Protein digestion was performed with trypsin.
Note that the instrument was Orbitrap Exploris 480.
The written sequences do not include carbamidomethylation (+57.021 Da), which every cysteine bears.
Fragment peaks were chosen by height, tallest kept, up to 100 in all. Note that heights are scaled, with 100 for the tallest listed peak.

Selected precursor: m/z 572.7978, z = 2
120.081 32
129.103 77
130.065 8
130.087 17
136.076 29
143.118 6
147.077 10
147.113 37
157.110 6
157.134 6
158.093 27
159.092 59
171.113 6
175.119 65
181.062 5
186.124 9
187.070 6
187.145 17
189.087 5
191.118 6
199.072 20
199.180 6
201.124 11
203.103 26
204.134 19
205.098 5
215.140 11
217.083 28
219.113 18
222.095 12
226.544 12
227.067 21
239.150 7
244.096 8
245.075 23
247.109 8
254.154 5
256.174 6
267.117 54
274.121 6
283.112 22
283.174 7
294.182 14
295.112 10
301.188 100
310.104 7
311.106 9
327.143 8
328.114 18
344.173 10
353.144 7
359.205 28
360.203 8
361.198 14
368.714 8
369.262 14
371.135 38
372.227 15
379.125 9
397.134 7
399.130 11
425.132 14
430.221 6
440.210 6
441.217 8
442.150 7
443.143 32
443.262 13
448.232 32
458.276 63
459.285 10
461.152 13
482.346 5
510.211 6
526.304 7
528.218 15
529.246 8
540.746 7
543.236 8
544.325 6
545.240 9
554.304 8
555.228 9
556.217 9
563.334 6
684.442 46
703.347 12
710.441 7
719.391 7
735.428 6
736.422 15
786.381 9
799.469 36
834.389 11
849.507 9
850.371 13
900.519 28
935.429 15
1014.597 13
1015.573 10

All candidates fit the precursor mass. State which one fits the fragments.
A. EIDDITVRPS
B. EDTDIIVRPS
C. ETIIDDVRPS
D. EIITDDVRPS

EDTDIIVRPS (B). Ion matches (b and y): 4 for A, 9 for B, 4 for C and 4 for D.

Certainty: 99%
Peaks accounted for: 203.10 = y2, 217.08 = a2, 227.07 = b2-H2O, 245.08 = b2, 328.11 = b3-H2O, 359.21 = y3, 369.26 = int. IVR, 443.14 = b4-H2O, 458.28 = y4, 461.15 = b4, 482.35 = int. IIVR, 684.44 = y6, 786.38 = b7, 799.47 = y7, 900.52 = y8